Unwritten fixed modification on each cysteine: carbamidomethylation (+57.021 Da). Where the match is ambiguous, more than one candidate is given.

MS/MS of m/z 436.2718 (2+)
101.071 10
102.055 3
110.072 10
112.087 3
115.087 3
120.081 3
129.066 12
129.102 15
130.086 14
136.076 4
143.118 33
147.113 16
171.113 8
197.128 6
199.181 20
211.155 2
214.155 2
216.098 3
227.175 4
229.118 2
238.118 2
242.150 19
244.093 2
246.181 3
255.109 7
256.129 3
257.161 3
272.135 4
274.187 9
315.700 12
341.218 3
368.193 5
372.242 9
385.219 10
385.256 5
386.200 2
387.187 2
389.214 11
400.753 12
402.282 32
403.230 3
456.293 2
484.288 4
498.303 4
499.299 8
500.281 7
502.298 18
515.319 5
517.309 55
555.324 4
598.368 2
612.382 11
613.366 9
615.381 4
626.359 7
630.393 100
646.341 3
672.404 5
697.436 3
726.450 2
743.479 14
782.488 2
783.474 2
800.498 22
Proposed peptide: AGLLDRVK
How sure: secure
Modified residues: none | Elemental formula: C38H70N12O11 | Error: +0.4 ppm | Intensity explained: 79% | Bond coverage: 7 of 7 | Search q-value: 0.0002 | Protein match: Vigilin (Hdlbp, Q8VDJ3) | Observed mass: 870.529 Da | Stretches of unproven order: none
Peak labels:
m/z 147.113: y1
m/z 246.181: y2
m/z 402.282: y3
m/z 517.309: y4
m/z 630.393: y5
m/z 315.700: y5++
m/z 743.479: y6
m/z 372.242: y6++
m/z 800.498: y7
m/z 400.753: y7++
m/z 129.066: b2
m/z 242.150: b3
m/z 626.359: b6
m/z 129.102: y1-H2O
m/z 130.086: y1-NH3
m/z 385.256: y3-NH3
m/z 499.299: y4-H2O
m/z 500.281: y4-NH3
m/z 612.382: y5-H2O
m/z 613.366: y5-NH3
m/z 726.450: y6-NH3
m/z 782.488: y7-H2O
m/z 783.474: y7-NH3
m/z 101.071: a2
m/z 214.155: a3
m/z 598.368: a6
m/z 143.118: internal GL-CO
m/z 171.113: internal GL
m/z 199.181: internal LL-CO
m/z 227.175: internal LL
m/z 229.118: internal LD
m/z 272.135: internal DR
m/z 385.219: internal LDR
m/z 484.288: internal LDRV
m/z 498.303: internal LLDR
m/z 112.087: imm(R-NH3)

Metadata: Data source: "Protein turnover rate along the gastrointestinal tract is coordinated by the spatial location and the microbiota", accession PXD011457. Species sampled: Mus musculus. Sample details: fraction: SAX fraction pH 11. The proteins had been digested by trypsin. MS/MS fragmentation: HCD.